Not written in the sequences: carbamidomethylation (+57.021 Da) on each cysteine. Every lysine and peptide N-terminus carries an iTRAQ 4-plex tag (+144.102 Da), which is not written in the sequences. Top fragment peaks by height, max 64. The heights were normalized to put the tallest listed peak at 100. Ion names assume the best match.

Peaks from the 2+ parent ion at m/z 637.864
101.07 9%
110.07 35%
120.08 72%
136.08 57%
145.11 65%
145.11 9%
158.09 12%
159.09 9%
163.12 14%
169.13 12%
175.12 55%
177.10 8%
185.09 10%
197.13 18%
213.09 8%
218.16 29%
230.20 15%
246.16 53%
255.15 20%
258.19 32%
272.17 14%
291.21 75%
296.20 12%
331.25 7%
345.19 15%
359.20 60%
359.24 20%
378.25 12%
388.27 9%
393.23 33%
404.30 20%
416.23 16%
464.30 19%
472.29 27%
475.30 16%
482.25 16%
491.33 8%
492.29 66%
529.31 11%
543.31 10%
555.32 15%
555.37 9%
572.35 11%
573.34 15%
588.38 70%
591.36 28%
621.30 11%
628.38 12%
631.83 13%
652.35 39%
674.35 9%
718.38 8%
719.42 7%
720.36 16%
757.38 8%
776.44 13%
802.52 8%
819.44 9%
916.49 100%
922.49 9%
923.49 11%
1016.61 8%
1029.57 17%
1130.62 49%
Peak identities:
m/z 120.08: F immonium
m/z 145.11: cleaved tag
m/z 158.09: y1-NH3+
m/z 175.12: y1+
m/z 218.16: a1+
m/z 246.16: b1+
m/z 255.15: y2-NH3+
m/z 272.17: y2+
m/z 296.20: PVV internal
m/z 331.25: a2+
m/z 359.20: y3+
m/z 359.24: b2+
m/z 621.30: y5+
m/z 720.36: y6+
m/z 819.44: y7+
m/z 916.49: y8+
m/z 1029.57: y9+
Proposed sequence: TLPVVFDSPR
Probability correct: 0.99
Modifications: only the fixed ones; Calculated mass: 1273.7152 Da; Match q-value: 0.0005; Order not fixed by the main ion series: F6-D7

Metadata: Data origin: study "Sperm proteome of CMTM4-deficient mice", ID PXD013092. The sample originates from Mus musculus. Recorded for this sample: material: sperm; itraq mix: Cmtm4 knockout and wild type. The protease used was trypsin. Spectra from Q Exactive.